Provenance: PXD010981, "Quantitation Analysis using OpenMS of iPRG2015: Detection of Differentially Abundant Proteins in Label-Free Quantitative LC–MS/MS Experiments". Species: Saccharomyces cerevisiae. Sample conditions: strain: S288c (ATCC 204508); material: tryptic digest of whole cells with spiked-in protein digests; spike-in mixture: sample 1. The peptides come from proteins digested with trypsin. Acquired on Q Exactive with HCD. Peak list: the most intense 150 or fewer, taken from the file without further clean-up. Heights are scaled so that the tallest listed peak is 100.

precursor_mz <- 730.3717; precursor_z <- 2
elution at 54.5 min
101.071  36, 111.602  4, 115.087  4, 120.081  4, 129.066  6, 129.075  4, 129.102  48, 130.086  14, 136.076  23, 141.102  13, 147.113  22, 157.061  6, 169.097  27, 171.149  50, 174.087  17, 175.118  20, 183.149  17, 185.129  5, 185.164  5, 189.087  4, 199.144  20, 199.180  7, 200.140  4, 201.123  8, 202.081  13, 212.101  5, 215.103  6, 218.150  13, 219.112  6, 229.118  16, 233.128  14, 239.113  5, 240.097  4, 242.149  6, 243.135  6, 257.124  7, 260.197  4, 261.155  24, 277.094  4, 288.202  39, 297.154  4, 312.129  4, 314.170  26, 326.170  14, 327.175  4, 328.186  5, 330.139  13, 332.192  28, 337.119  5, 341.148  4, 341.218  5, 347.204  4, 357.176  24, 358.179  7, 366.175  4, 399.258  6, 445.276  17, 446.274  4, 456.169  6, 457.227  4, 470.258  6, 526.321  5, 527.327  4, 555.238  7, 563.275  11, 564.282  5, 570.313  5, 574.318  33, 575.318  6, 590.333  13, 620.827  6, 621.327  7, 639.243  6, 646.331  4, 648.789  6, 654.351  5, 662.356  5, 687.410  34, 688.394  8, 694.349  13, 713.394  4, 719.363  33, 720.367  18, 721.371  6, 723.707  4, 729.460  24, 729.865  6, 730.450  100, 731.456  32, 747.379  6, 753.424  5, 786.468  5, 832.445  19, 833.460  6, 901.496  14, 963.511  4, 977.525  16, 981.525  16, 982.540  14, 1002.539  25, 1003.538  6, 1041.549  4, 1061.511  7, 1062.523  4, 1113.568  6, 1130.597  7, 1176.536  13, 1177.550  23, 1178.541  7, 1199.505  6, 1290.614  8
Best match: NSQQTDVIELANK [99%]
Mods: none
Elemental formula: C60H102N18O24
Theoretical neutral mass: 1458.7314 Da
Precursor error: -1.8 ppm
Share of listed intensity explained: 28%
Backbone bonds with an ion: 10 of 12
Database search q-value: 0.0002
Protein: Myosin-1 (MYO1, P08964)
Location: 1837-1849
Species: Saccharomyces cerevisiae
Assignments: 101.071 immonium Q, 129.102 y_1-H2O, 130.086 y_1-NH3, 147.113 y_1, 174.087 a_2, 202.081 b_2, 261.155 y_2, 312.129 b_3-H2O, 314.170 internal-ELA, 328.186 internal-DVI, 330.139 b_3, 332.192 y_3, 445.276 y_4, 457.227 internal-DVIE, 574.318 y_5, 575.318 y_5 13C, 620.827 y_11-H2O(2+), 621.327 y_11-NH3(2+), 786.468 y_7, 901.496 y_8, 1002.539 y_9, 1003.538 y_9 13C, 1113.568 y_10-NH3, 1130.597 y_10